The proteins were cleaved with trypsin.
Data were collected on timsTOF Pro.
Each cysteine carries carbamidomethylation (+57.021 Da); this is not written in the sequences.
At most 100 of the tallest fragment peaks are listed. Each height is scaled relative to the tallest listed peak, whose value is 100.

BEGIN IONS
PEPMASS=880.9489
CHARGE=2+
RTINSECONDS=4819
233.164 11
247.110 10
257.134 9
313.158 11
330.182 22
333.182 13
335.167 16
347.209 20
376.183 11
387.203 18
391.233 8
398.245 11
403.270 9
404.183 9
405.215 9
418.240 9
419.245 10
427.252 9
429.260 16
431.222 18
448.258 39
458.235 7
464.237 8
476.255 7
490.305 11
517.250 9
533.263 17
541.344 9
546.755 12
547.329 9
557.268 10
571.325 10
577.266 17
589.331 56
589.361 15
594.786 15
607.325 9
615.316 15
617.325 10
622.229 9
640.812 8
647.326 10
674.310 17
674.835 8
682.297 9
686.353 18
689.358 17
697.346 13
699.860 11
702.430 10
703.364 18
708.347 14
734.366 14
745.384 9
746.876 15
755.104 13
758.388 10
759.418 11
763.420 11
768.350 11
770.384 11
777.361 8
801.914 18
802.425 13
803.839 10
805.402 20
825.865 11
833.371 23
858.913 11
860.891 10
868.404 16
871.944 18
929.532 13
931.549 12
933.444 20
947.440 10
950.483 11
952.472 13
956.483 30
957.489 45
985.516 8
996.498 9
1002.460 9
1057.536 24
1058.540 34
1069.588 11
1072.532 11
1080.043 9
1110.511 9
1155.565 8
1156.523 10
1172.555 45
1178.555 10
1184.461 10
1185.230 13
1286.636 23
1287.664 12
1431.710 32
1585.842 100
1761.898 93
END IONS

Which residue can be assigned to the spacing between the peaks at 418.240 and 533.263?
The match is aspartate (D): gap 115.023, residue mass 115.027.

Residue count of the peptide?
16 residues in total.

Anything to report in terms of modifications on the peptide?
No.

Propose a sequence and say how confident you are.
ASLGFLDTYFIDATAR
Assignment confidence: secure, 99%

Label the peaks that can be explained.
| m/z | ion |
|---|---|
| 330.182 | y3-NH3+ |
| 347.209 | y3+ |
| 405.215 | int. SLGF |
| 418.240 | y4+ |
| 448.258 | a5+ |
| 458.235 | b5-H2O+ |
| 476.255 | b5+ |
| 533.263 | y5+ |
| 571.325 | b6-H2O+ |
| 589.331 | b6+ |
| 686.353 | b7-H2O+ |
| 708.347 | y12-NH3++ |
| 745.384 | y13++ |
| 801.914 | y14++ |
| 805.402 | b8+ |
| 871.944 | parent-H2O++ |
| 956.483 | y8+ |
| 1057.536 | y9+ |
| 1172.555 | y10+ |

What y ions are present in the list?
y3, y4, y5, y8, y9, y10, y13 and y14.

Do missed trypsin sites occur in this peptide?
None.